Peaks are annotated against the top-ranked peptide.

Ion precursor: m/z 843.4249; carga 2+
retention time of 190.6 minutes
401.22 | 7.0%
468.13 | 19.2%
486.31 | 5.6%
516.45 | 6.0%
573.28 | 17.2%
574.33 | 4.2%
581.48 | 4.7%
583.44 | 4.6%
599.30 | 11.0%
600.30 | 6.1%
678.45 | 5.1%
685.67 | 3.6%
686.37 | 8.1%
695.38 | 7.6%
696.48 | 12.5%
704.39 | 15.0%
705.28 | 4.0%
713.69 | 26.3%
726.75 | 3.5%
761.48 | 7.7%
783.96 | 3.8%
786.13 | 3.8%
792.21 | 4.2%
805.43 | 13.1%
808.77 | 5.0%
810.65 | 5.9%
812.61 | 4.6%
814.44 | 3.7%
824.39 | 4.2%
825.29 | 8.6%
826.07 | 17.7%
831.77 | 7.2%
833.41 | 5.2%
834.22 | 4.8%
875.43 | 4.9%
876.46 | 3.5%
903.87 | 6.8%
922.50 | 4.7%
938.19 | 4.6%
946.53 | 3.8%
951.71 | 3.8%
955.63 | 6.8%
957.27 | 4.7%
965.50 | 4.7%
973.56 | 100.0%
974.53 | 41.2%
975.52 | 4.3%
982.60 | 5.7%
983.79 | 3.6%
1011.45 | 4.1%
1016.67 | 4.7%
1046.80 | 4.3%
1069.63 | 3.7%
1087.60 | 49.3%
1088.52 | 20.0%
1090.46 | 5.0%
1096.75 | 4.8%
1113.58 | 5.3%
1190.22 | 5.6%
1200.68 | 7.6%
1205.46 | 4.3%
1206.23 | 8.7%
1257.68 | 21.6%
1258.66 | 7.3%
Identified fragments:
m/z 468.13: b(5)-H2O
m/z 486.31: b(5)
m/z 516.45: y(4)
m/z 573.28: y(5)
m/z 574.33: y(5) M+1
m/z 599.30: b(6)
m/z 686.37: y(6)-H2O or y(13) 2+
m/z 695.38: b(7)-H2O
m/z 696.48: b(7)-NH3
m/z 704.39: y(6)
m/z 705.28: y(6) M+1
m/z 805.43: y(7)
m/z 965.50: b(10)-NH3
m/z 973.56: y(9)
m/z 974.53: y(9) M+1
m/z 982.60: b(10)
m/z 983.79: b(10) M+1
m/z 1069.63: y(10)-H2O
m/z 1087.60: y(10)
m/z 1088.52: y(10) M+1
m/z 1113.58: b(11)
m/z 1200.68: y(11)
m/z 1257.68: y(12)
m/z 1258.66: y(12) M+1
Matches:
1. EADLGLNPATMGDIIR, probability 0.99
Modifications: none; Mass error: -6.0 ppm; Cleavages seen: 8 of 15; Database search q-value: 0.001; Order not fixed by the main ion series: E1-L4, P8-A9, D13-R16

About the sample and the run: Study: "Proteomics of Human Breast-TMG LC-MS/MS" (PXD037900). The sample: organism: Homo sapiens; material: decellularized breast tissue extracellular matrix; method: nanoLC-MS/MS, LTQ-Orbitrap Elite. Proteins were digested with trypsin. How were the ions fragmented? By CID. Fragment m/z values are accurate only to about 0.5.